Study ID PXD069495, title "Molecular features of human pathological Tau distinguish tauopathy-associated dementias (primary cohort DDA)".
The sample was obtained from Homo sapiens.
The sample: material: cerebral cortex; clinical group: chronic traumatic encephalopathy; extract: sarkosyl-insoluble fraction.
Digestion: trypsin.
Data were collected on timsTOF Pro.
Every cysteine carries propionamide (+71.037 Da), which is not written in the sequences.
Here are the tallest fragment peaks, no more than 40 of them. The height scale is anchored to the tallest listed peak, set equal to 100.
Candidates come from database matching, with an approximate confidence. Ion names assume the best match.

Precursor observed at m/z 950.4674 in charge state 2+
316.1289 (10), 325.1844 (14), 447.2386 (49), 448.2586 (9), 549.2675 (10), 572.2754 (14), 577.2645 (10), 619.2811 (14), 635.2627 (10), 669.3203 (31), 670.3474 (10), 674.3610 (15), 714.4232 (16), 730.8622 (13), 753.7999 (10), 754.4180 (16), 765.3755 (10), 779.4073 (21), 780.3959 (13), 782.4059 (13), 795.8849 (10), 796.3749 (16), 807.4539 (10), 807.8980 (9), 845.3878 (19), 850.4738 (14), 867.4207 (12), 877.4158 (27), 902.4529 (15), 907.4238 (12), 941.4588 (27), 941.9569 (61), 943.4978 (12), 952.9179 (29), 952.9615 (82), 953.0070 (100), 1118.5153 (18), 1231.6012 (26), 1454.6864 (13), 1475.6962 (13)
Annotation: y3 +HYK 447.24 | y5 +NI 674.36 | y9 1118.52 | y10 +L 1231.60 | y14^2+ 845.39 | b3 +PLN 325.18 | b6 +TNE 669.32 | b7 +L 782.41 | b14^2+ 795.88 | b15^2+ +Y 877.42 | b7-NH3 765.38 | parent-H2O^2+ 941.46 | parent-NH3^2+ 941.96
Ranking:
  PLNTNELNSNENIHYK [99%]
Monoisotopic mass: 1898.9123 Da
Precursor error: +4.2 ppm
Share of listed intensity explained: 39%
Source protein: Calmodulin-regulated spectrin-associated protein 2 (CAMSAP2, Q08AD1)
Protein positions: 514-529
Observed mass: 1898.920 Da
Specificity: one end was not made by the enzyme
Order not fixed by the main ion series: P1-L2, T4-E6, N8-E11, N12-I13